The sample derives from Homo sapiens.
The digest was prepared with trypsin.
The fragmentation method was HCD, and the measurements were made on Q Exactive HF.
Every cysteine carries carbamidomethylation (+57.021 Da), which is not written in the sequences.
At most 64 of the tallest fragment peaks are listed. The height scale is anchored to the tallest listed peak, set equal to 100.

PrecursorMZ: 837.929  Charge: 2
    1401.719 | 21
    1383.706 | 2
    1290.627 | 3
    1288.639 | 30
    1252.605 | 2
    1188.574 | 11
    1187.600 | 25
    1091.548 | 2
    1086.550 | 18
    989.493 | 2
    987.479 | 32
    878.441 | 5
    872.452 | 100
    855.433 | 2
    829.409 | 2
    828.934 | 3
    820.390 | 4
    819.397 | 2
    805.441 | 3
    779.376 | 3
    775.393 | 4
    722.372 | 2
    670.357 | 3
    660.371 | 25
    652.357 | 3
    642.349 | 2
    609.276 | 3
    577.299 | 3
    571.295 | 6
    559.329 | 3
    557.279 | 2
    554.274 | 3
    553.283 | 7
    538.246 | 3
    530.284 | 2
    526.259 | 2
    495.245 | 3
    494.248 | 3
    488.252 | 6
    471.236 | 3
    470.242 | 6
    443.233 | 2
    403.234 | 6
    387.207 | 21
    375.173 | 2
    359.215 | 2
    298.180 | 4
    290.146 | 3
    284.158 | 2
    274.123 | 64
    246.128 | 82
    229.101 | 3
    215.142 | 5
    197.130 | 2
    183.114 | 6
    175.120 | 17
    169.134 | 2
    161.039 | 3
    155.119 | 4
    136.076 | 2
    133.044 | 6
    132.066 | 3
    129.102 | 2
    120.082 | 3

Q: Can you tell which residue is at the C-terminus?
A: Arginine, i.e. R.

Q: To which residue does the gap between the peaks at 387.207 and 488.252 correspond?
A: Subtraction gives 101.045, which matches the residue mass of threonine (T) (101.048).

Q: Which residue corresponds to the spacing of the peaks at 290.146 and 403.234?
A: The interval measures 113.088 and matches leucine or isoleucine (L/I), residue mass 113.084.

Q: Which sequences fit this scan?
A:
- CILTTVDPDTGVIDR, firm

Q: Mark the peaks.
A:
| m/z | ion |
|---|---|
| 133.04 | a1 |
| 175.12 | y1 |
| 197.13 | internal-LT-H2O |
| 215.14 | internal-LT |
| 246.13 | a2 |
| 274.12 | b2 |
| 290.15 | y2 |
| 359.22 | a3 |
| 387.21 | b3 |
| 403.23 | y3 |
| 470.24 | b4-H2O |
| 488.25 | b4 |
| 494.25 | y9 2+ |
| 559.33 | y5 |
| 571.30 | b5-H2O |
| 642.35 | y6-H2O |
| 660.37 | y6 |
| 670.36 | b6-H2O |
| 775.39 | y7 |
| 829.41 | parent-NH3 2+ |
| 855.43 | y8-NH3 |
| 872.45 | y8 |
| 987.48 | y9 |
| 1086.55 | y10 |
| 1187.60 | y11 |
| 1288.64 | y12 |
| 1383.71 | y13-H2O |
| 1401.72 | y13 |

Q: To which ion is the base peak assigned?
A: Assignment for m/z 872.452: y8, i.e. the last 8 residues (PDTGVIDR), charge 1+.